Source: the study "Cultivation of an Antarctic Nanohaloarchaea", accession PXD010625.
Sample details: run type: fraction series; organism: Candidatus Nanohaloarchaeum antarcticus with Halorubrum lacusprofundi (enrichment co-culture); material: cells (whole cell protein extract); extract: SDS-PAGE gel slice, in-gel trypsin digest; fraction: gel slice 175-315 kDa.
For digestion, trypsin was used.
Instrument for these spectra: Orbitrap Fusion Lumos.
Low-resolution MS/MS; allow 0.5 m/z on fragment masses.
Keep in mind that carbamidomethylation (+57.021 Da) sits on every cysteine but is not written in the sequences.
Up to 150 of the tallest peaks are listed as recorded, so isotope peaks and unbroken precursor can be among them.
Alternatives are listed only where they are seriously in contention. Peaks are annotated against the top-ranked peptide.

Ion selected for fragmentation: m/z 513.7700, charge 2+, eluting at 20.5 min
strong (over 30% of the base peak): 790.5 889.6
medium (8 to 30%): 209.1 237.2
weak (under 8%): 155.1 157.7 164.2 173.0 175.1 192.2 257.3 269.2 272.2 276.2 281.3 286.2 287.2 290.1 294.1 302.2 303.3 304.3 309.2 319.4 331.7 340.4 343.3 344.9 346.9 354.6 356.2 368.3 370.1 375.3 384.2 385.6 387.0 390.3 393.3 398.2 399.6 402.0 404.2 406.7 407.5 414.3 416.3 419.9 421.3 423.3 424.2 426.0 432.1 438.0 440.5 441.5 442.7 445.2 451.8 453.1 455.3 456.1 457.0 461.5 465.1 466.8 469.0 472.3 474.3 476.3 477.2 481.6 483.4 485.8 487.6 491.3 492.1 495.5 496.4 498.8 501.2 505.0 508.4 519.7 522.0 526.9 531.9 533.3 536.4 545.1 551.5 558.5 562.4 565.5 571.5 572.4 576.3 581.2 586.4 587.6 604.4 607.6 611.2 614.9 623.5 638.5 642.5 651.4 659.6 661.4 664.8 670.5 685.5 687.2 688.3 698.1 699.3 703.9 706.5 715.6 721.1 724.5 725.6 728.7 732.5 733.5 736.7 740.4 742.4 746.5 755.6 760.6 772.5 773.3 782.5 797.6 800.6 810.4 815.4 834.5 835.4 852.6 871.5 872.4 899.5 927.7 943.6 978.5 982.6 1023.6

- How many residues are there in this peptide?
  It has 9 residues.

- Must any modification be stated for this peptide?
  The answer is no.

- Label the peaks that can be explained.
  491.3 -> y4, 604.4 -> y5, 733.5 -> y6, 790.5 -> y7, 889.6 -> y8, 237.2 -> b2, 772.5 -> y7-H2O, 209.1 -> a2, 505.0 -> precursor-H2O^2, 492.1 -> y4 13C, 773.3 -> y7-H2O 13C

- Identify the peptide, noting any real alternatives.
  HVGEISTQR
Confidence: 0.99

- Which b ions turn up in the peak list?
  b2.